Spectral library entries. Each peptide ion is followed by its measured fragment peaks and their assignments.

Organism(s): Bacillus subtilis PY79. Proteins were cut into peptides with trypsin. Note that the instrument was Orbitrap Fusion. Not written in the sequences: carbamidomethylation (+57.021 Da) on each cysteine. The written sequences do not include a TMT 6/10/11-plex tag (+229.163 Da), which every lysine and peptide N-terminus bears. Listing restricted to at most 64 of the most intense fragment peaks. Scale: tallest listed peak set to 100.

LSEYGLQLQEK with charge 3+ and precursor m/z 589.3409
101.071 ... 6 "Q immonium";
110.071 ... 9;
120.081 ... 7;
136.076 ... 17 "Y immonium";
143.118 ... 3;
169.134 ... 2;
175.119 ... 5;
176.160 ... 3;
188.160 ... 2;
197.129 ... 6;
230.171 ... 36 "cleaved tag";
242.150 ... 3 "internal-LQ";
248.181 ... 24;
259.263 ... 100;
267.121 ... 2;
308.188 ... 6 "y3-H2O++";
315.260 ... 4 "a1";
325.163 ... 4;
343.255 ... 9 "b1";
344.214 ... 3;
376.277 ... 37 "y1";
383.205 ... 5;
397.220 ... 4;
415.288 ... 2;
427.303 ... 2;
430.288 ... 4 "b2";
443.283 ... 5;
447.313 ... 2;
457.242 ... 4;
464.295 ... 3;
487.309 ... 6 "y2-H2O";
505.320 ... 30 "y2";
531.335 ... 4 "a3";
559.330 ... 32 "b3";
601.350 ... 2;
606.346 ... 7;
615.366 ... 3 "y3-H2O";
616.352 ... 13 "y3-NH3";
633.378 ... 25 "y3";
672.392 ... 3;
694.398 ... 6 "a4";
717.498 ... 3;
722.394 ... 19 "b4";
745.497 ... 3;
746.462 ... 17 "y4";
751.420 ... 4 "a5";
761.404 ... 3 "b5-H2O";
779.415 ... 96 "b5";
803.387 ... 3;
857.495 ... 5 "y5-NH3";
864.504 ... 15 "a6";
892.499 ... 24 "b6";
909.525 ... 5;
992.563 ... 5 "a7";
1002.525 ... 6;
1019.551 ... 4;
1020.555 ... 23 "b7";
1063.637 ... 5;
1088.667 ... 4;
1160.651 ... 13;
1177.671 ... 13;
1570.981 ... 3;
1723.052 ... 3;
1796.957 ... 3
ID confidence: 0.99